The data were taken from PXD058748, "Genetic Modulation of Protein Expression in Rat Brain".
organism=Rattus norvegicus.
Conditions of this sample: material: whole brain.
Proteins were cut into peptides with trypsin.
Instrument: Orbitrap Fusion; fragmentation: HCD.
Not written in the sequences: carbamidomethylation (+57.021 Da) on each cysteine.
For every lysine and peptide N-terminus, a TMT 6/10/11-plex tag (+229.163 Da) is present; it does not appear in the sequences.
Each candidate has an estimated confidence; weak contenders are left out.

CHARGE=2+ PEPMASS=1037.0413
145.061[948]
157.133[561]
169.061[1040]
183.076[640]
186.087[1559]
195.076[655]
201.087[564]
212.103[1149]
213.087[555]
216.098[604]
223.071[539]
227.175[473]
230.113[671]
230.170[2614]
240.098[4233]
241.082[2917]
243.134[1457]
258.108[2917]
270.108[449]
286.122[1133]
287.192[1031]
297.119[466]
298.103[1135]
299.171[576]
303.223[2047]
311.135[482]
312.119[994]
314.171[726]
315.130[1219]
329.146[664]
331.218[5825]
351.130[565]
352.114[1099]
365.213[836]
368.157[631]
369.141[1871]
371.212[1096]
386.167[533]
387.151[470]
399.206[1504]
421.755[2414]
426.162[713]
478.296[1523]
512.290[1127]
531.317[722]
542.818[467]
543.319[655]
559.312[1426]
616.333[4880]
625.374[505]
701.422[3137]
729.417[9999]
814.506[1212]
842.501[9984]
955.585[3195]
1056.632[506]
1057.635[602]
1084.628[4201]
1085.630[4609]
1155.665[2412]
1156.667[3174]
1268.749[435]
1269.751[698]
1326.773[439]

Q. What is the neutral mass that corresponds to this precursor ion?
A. 2072.068 Da; that is (m/z − 1.00728) times 2.

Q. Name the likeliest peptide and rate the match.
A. TPMGLLLEALGQEQEAGS, probability 0.99

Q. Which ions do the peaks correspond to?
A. y2-H2O (145.061), int. EA-H2O (183.076), int. GQ (186.087), int. EA (201.087), y3-H2O (216.098), int. LL (227.175), int. QE-CO (230.113), tag ion (230.170), int. QE-H2O (240.098), int. LE (243.134), int. QE (258.108), int. PMG (286.122), int. GQE-H2O (297.119), int. LGQ (299.171), a1 (303.223), int. QEA-H2O (311.135), int. LEA (314.171), int. GQE (315.130), int. QEA (329.146), b1 (331.218), int. QEQ-H2O (368.157), int. EQE-H2O (369.141), int. QEQ (386.167), int. EQE (387.151), int. PMGL (399.206), int. PMGLL (512.290), a3 (531.317), b3 (559.312), b4 (616.333), int. PMGLLL (625.374), a5 (701.422), b5 (729.417), a6 (814.506), b6 (842.501), b7 (955.585), a8 (1056.632), a8 M+1 (1057.635), b8 (1084.628), b8 M+1 (1085.630), b9 (1155.665), b9 M+1 (1156.667), b10 (1268.749)

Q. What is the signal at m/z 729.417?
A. The ion b5 accounts for m/z 729.417: the first 5 residues (TPMGL), charge 1+.

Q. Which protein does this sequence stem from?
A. PRA1 family protein (Praf2, A0A0G2JTX2), residues 161 to 178.

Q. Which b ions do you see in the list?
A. b1, b3, b4, b5, b6, b7, b8, b9 and b10.